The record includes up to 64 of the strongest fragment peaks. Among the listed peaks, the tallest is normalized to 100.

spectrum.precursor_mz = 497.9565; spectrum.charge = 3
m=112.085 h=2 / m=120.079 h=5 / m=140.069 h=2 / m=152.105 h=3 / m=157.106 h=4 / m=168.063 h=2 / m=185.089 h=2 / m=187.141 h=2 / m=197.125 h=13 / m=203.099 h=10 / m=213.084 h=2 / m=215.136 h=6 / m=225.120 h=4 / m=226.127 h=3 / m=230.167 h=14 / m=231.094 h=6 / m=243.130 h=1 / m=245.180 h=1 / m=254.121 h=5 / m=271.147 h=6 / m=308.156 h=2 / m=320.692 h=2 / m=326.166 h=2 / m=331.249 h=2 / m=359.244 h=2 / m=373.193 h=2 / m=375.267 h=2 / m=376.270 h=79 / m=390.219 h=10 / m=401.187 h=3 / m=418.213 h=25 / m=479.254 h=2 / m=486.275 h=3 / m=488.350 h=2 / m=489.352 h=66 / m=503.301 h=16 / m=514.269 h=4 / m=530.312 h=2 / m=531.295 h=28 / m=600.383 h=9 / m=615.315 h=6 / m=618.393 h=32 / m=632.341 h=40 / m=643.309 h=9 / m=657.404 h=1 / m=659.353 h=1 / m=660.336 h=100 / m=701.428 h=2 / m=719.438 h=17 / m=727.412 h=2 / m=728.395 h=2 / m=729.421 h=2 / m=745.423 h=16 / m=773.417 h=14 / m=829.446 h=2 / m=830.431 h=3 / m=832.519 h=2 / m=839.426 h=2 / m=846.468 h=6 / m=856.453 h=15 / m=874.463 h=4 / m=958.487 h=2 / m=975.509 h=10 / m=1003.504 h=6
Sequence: RNFLELTELK[+229.1629]
Certainty: 99%
Mods: a TMT 6/10/11-plex tag on K10
Calculated mass: 1490.8660 Da
Error: -12.2 ppm
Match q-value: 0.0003
Protein: V-type proton ATPase 116 kDa subunit a 1 (Atp6v0a1, Q9Z1G4)
Location: 120-129
Taxon: Mus musculus
Residues the ladder does not order: R1-N2
Fragment matches: 112.09 -> immonium R-NH3 | 120.08 -> immonium F | 187.14 -> internal LT-CO | 197.13 -> internal LT-H2O | 203.10 -> internal TE-CO | 213.08 -> internal TE-H2O | 215.14 -> internal LT | 225.12 -> internal LE-H2O | 230.17 -> whole tag | 231.09 -> internal TE | 243.13 -> internal LE | 245.18 -> y2^2+ | 254.12 -> b2-NH3 | 271.15 -> b2 | 359.24 -> y1-NH3 | 376.27 -> y1 | 390.22 -> a3 | 401.19 -> b3-NH3 | 418.21 -> b3 | 489.35 -> y2 | 503.30 -> a4 | 514.27 -> b4-NH3 | 531.30 -> b4 | 600.38 -> y3-H2O | 618.39 -> y3 | 632.34 -> a5 | 643.31 -> b5-NH3 | 660.34 -> b5 | 701.43 -> y4-H2O | 719.44 -> y4 | 745.42 -> a6 | 773.42 -> b6 | 832.52 -> y5 | 846.47 -> a7 | 856.45 -> b7-H2O | 874.46 -> b7 | 975.51 -> a8 | 1003.50 -> b8

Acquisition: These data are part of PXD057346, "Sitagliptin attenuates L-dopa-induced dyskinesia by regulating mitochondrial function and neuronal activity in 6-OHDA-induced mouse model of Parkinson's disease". Species sampled: Mus musculus. Experimental condition: run type: fraction series; material: striatum; mixed conditions: vehicle + L-dopa and sitagliptin + L-dopa; fraction: fraction 01. Proteins were digested with trypsin. Instrument: Orbitrap Exploris 240 (fragmentation by HCD).